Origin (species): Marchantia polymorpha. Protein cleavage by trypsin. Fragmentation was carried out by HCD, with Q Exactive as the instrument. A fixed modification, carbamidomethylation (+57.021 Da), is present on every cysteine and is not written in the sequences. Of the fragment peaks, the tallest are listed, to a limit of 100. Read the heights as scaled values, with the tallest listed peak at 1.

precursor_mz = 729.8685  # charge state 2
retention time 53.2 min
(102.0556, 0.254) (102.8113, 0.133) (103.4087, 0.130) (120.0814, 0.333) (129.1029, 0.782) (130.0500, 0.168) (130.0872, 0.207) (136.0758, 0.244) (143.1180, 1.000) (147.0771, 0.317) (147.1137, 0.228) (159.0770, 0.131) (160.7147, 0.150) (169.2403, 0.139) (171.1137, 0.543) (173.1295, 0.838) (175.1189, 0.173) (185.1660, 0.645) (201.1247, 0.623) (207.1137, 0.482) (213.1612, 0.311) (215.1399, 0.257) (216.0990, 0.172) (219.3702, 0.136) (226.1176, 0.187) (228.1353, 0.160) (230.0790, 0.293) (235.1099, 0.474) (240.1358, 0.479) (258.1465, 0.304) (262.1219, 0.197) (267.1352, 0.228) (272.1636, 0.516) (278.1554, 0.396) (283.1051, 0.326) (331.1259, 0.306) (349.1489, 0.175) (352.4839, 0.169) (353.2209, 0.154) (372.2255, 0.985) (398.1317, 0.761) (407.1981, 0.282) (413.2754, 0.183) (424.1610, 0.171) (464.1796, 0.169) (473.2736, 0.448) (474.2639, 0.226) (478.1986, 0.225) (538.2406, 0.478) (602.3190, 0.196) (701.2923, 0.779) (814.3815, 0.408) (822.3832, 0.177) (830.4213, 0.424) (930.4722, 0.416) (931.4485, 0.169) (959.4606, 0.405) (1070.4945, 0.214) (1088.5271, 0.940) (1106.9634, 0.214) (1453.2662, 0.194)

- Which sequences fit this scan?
  AVSIEEEVETPQK - 99%

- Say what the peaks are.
  imm(E) at 102.0556, y1-18 at 129.1029, y1-17 at 130.0872, a2 at 143.1180, y1 at 147.1137, b2 at 171.1137, b3-18 at 240.1358, b3 at 258.1465, b4-18 at 353.2209, y3 at 372.2255, y4 at 473.2736, y5 at 602.3190, y7 at 830.4213, y9-18 at 1070.4945, y9 at 1088.5271

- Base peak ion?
  Peak at m/z 143.1180, assigned a2: the first 2 residues (AV), charge 1+, minus CO.

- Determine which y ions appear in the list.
  y1, y3, y4, y5, y7 and y9.

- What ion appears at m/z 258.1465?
  The identity of the m/z 258.1465 peak is b3: the first 3 residues (AVS), charge 1+.

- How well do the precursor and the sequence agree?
  The expected m/z is 729.8698, making the error -1.7 ppm.